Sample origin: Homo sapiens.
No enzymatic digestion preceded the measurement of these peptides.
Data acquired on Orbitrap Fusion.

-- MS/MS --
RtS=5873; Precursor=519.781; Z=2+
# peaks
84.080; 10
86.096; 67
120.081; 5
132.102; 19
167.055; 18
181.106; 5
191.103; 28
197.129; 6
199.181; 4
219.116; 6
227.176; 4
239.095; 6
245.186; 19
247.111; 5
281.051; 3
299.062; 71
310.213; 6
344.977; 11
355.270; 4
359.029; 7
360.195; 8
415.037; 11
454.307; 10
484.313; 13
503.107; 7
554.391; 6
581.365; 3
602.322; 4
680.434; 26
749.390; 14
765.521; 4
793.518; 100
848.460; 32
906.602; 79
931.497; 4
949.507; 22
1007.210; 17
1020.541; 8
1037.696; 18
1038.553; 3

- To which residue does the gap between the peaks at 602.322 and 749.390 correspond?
  Gap of 147.068 observed, consistent with residue mass 147.068 for phenylalanine (F).

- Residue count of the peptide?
  9 residues long.

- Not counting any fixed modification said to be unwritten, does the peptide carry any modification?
  Yes. Modification list: oxidation on M1.

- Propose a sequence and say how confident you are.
  M(+15.99)VLLEFVTA (almost certain)

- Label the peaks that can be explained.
  immonium L/I 86.096; immonium F 120.081; y2 191.103; a2 219.116; b2 247.111; b3 360.195; b5 602.322; b6 749.390; b7 848.460; b8-H2O 931.497; b8 949.507; precursor 1038.553
Looks chimeric with: KLLEPVLLL, 2+, precursor 519.35. Ions: y1 132.102; y2 245.186; b3 355.270; b4 484.313; y5 554.391; b5 581.365; b6 680.434; b7 793.518; b8 906.602